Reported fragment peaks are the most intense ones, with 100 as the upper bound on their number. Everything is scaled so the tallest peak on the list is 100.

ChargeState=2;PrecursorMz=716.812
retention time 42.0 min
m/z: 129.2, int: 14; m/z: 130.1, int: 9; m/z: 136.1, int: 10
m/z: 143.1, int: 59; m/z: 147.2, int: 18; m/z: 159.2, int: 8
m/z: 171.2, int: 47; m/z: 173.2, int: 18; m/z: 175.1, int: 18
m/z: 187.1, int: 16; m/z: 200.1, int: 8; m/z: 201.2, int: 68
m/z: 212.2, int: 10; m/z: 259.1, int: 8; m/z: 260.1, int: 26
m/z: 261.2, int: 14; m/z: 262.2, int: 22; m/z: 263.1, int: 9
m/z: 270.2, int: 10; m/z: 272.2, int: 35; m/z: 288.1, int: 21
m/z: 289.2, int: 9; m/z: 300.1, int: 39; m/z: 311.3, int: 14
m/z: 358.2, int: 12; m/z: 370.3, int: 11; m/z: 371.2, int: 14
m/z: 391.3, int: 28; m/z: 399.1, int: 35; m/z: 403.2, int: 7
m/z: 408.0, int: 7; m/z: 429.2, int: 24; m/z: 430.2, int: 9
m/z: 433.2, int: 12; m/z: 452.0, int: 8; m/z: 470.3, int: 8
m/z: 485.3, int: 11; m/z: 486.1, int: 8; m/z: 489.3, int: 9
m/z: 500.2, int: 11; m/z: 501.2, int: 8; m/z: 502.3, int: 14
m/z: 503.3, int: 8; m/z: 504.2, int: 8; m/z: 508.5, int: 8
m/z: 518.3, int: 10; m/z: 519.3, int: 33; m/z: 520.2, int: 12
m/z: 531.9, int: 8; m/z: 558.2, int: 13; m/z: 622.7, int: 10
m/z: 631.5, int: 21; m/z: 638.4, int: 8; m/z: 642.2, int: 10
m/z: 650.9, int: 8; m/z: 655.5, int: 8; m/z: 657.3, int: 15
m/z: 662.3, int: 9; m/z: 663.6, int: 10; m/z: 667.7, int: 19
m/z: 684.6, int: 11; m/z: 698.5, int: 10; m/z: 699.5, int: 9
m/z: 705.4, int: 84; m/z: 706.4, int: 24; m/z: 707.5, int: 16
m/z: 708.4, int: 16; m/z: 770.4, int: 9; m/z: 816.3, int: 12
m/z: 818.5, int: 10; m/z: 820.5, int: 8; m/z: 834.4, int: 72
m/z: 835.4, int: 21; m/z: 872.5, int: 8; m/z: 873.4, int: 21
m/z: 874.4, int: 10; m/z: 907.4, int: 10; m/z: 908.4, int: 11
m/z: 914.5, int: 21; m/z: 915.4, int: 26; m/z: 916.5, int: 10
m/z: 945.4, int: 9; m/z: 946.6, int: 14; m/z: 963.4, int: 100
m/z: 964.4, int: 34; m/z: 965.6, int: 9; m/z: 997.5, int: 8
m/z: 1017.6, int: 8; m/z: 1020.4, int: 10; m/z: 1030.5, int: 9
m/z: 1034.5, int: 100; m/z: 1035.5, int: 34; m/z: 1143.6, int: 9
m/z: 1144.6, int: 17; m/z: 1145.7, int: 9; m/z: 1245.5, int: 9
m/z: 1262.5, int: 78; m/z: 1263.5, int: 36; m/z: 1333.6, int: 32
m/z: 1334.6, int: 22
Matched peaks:
y1 +R 175.1
y2 +S 262.2
y3 +E 391.3
y4 +Q 519.3
y5 +W 705.4
y6 +E 834.4
y7 +E 963.4
y8 +A 1034.5
y9 +C(nem) 1262.5
y10 +A 1333.6
b2 +VA 171.2
b3 +C(nem) 399.1
b4 +A 470.3
b7 +EEW 914.5
y4-NH3 502.3
y7-H2O 945.4
y8-NH3 1017.6
y9-NH3 1245.5
a2 143.1
a3 371.2
imm W 159.2
y4 iso1 520.2
y5 iso1 706.4
y6 iso1 835.4
y7 iso1 964.4
y8 iso1 1035.5
y9 iso1 1263.5
y10 iso1 1334.6
Shortlist:
1. VAC(nem)AEEWQESR, confident, 99%
PTMs: N-ethylmaleimide on C3
Calculated monoisotopic mass: 1431.6089 Da
Backbone bonds with an ion: 10 of 10
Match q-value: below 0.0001
Measured neutral mass: 1431.609 Da
Order taken from the database: none

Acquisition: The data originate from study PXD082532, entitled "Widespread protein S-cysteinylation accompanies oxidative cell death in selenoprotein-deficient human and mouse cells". Organisms in this study: Homo sapiens and Mus musculus. The protease here was trypsin. The spectra come from Orbitrap Fusion Lumos, and fragmentation was by HCD. MS2 resolution: low (0.5 m/z tolerance).